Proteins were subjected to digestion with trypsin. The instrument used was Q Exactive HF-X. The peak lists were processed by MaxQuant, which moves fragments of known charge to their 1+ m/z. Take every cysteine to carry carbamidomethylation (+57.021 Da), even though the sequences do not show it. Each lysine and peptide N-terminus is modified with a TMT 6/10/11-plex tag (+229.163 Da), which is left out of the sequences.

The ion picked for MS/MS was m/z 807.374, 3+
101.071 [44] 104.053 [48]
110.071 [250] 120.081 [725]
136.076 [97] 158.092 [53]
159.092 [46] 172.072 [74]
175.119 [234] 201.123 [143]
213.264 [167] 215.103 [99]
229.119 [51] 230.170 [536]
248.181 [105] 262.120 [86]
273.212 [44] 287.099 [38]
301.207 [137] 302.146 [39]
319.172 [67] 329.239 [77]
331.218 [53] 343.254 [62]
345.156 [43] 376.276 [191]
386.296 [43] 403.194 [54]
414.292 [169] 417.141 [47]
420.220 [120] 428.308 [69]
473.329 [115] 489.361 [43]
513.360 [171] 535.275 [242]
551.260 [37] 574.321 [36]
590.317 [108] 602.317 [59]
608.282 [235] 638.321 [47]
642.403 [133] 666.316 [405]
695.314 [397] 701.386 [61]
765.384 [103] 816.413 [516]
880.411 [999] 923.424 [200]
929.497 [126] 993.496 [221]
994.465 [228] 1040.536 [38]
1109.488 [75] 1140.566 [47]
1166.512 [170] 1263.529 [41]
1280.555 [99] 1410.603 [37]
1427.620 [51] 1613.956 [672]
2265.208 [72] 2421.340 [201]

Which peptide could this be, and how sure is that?
TM[Oxidation]GMVDIFNGDADLSGMTGSR
P(correct): 0.98
Other possibilities: none

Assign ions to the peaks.
- 175.12: y1
- 319.17: y3
- 420.22: y4
- 551.26: y5
- 608.28: y6
- 695.31: y7
- 923.42: y9
- 994.47: y10
- 1109.49: y11
- 1166.51: y12
- 1280.56: y13
- 1427.62: y14
- 331.22: b1
- 535.28: b3
- 666.32: b4
- 765.38: b5
- 880.41: b6
- 993.50: b7
- 1140.57: b8
- 158.09: y1-NH3
- 302.15: y3-NH3
- 403.19: y4-NH3
- 1263.53: y13-NH3
- 1410.60: y14-NH3
- 602.32: b4-CH4SO
- 701.39: b5-CH4SO
- 816.41: b6-CH4SO
- 929.50: b7-CH4SO
- 638.32: a4
- 172.07: NG internal
- 201.12: LS internal
- 215.10: VD internal
- 229.12: DI internal
- 262.12: FN internal
- 287.10: NGD internal
- 104.05: M immonium
- 120.08: F immonium
- 230.17: cleaved tag

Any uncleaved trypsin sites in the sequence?
Zero missed sites.

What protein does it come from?
Serpin B3 (SERPINB3, P29508), residues 301 to 321.

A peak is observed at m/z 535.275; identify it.
The identity of the m/z 535.275 peak is b3: the first 3 residues (TMG), charge 1+.